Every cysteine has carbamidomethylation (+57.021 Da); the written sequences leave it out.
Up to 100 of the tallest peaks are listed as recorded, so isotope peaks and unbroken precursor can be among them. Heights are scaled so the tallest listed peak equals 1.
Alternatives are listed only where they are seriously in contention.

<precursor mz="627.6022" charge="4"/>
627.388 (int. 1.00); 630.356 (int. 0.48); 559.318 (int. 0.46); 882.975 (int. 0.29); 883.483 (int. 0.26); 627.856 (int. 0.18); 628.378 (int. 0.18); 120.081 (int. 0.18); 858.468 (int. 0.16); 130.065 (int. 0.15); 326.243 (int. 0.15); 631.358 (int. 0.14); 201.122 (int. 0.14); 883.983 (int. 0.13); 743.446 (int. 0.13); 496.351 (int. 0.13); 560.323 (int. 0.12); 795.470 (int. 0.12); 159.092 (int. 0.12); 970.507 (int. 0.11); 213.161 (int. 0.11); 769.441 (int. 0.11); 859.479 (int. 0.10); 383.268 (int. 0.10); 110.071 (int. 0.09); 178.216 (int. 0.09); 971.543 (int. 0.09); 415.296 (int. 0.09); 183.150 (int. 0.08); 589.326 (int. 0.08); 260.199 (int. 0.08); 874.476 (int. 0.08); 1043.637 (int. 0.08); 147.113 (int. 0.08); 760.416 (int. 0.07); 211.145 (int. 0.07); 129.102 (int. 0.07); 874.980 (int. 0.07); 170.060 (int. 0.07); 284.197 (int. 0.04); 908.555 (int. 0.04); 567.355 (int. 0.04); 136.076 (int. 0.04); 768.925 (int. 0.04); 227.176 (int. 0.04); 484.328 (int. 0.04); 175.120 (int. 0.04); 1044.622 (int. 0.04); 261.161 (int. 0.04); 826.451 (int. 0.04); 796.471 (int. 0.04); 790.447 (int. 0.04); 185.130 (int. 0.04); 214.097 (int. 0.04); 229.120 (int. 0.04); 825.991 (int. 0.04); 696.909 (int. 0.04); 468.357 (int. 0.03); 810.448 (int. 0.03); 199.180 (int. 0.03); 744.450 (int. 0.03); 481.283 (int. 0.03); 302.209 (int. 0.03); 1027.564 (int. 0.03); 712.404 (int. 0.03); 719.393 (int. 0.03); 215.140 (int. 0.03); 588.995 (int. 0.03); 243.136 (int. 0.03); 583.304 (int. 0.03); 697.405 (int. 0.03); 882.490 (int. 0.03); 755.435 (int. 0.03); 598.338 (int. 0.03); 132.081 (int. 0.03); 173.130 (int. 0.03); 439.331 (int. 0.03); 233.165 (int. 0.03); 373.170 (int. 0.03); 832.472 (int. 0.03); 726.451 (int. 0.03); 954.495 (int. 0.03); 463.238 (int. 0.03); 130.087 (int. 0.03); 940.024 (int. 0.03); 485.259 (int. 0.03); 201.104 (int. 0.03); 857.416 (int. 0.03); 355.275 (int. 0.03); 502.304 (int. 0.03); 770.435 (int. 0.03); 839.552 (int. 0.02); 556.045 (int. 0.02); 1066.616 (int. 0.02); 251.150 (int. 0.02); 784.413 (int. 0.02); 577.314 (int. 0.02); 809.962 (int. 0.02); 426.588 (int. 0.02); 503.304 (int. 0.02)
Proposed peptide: WWSLHFLPKLEVLDLAGNQLK - secure
Modified residues: none
Calculated monoisotopic mass: 2506.3737 Da
Precursor error: +2.4 ppm
Cleavages seen: 13 of 20
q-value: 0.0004
Precursor neutral mass: 2506.380 Da
Order taken from the database: S3-F6, P8-K9, L10-E11, N18-Q19
Peak labels: 110.071 -> immonium H | 120.081 -> immonium F | 129.102 -> y_1-H2O | 130.087 -> y_1-NH3 | 147.113 -> y_1 | 159.092 -> immonium W | 173.130 -> int SL-CO | 183.150 -> int LP-CO | 185.130 -> int LA | 201.122 -> int SL | 211.145 -> int LP | 213.161 -> int VL | 229.120 -> int EV | 233.165 -> int FL-CO | 243.136 -> y_4-NH3²⁺ | 251.150 -> int LH | 260.199 -> y_2 | 261.161 -> int FL | 373.170 -> b_2 | 485.259 -> y_4-NH3 | 502.304 -> y_4 | 559.318 -> y_5 | 560.323 -> y_5 M+1 | 567.355 -> int PKLEV | 588.995 -> b_14³⁺ | 589.326 -> b_9-H2O²⁺ | 598.338 -> b_9²⁺ | 630.356 -> y_6 | 631.358 -> y_6 M+1 | 712.404 -> y_19³⁺ | 719.393 -> b_11²⁺ | 743.446 -> y_7 | 744.450 -> y_7 M+1 | 760.416 -> b_12-NH3²⁺ | 768.925 -> b_12²⁺ | 769.441 -> y_14²⁺ | 825.991 -> y_15²⁺ | 857.416 -> b_6 | 858.468 -> y_8 | 859.479 -> y_8 M+1 | 874.476 -> b_14-NH3²⁺ | 874.980 -> b_14-NH3²⁺ M+1 | 882.975 -> b_14²⁺ | 883.483 -> b_14²⁺ M+1 | 883.983 -> b_14²⁺ M+2 | 970.507 -> b_7 | 971.543 -> y_9

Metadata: Synthetic tryptic peptide pools, 1 h LC gradient, Orbitrap Fusion Lumos, DDA with HCD, ion trap CID, ETD fragmentation methods. Conditions of this sample: run type: standard; material: synthetic tryptic peptide pool. MS/MS fragmentation: HCD. No biological sample was used; the peptides were synthesised.